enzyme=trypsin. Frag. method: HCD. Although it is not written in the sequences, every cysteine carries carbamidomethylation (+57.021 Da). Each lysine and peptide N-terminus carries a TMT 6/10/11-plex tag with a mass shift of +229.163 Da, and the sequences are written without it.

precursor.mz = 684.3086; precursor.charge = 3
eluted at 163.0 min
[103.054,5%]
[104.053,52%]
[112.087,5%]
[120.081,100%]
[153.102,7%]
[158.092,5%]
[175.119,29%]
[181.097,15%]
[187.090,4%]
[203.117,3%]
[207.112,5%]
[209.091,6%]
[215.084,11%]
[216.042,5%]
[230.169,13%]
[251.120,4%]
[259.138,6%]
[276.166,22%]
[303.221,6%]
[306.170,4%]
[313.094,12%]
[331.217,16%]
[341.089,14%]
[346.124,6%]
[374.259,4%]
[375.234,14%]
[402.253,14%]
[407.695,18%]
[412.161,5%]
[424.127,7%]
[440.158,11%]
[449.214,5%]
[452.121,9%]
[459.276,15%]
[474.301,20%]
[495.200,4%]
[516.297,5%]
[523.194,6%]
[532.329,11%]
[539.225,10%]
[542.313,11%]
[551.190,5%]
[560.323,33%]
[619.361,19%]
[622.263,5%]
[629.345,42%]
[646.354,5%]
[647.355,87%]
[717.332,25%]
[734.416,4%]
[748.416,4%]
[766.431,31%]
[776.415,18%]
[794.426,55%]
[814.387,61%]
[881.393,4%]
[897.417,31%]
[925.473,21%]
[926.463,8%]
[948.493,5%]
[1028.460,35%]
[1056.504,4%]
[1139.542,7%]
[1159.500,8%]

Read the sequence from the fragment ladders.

The precursor, m/z 684.3086 with charge state 3+, has neutral mass 2049.904 Da.

y series from the C-terminal end, starting value H2O + H+ (19.018):
y1 175.119: +156.101 = R
y2 276.166: +101.047 = T
y3 375.234: +99.068 = V
y4 474.301: +99.067 = V
y5 717.332: +243.031 = Y(+79.97)
y6 814.387: +97.055 = P
Between the last y ion and the whole peptide (MH+): 1236.52 = an unread stretch

The b series is read from the N-terminus and starts from a proton (1.007):
b1 331.217: +330.210 = T with the terminal +229.16
b2 402.253: +71.036 = A
b3 459.276: +57.023 = G
b4 560.323: +101.047 = T
b5 647.355: +87.032 = S
b6 794.426: +147.071 = F
b7 925.473: +131.047 = M
b8 1056.504: +131.031 = M

The complement of y 814.387 lies 181.03 from b 1056.504: T(+79.97)

The match is TAGTSFMMT[Phospho]PY[Phospho]VVTR (calculated mass 2049.891 Da).

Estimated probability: 99%
Fragment annotation: {"y1": 175.119, "y2": 276.166, "y3": 375.234, "y4": 474.301, "y5": 717.332, "y6": 814.387, "y6^2+": 407.695, "b1": 331.217, "b2": 402.253, "b3": 459.276, "b4": 560.323, "b5": 647.355, "b6": 794.426, "b7": 925.473, "b8": 1056.504, "y1-17": 158.092, "y2-17": 259.138, "y7-98": 897.417, "y7-98^2+": 449.214, "y8-98": 1028.460, "y9-98": 1159.500, "b4-18": 542.313, "b5-18": 629.345, "b6-18": 776.415, "b9-98": 1139.542, "a1": 303.221, "a2": 374.259, "a4": 532.329, "a5": 619.361, "a6": 766.431, "PY[Phospho]-28 internal": 313.094, "PY[Phospho] internal": 341.089, "PY[Phospho]V internal": 440.158, "PY[Phospho]VV internal": 539.225, "immonium M": 104.053, "immonium R-17": 112.087, "immonium F": 120.081, "immonium Y(ph)": 216.042, "tag ion": 230.169}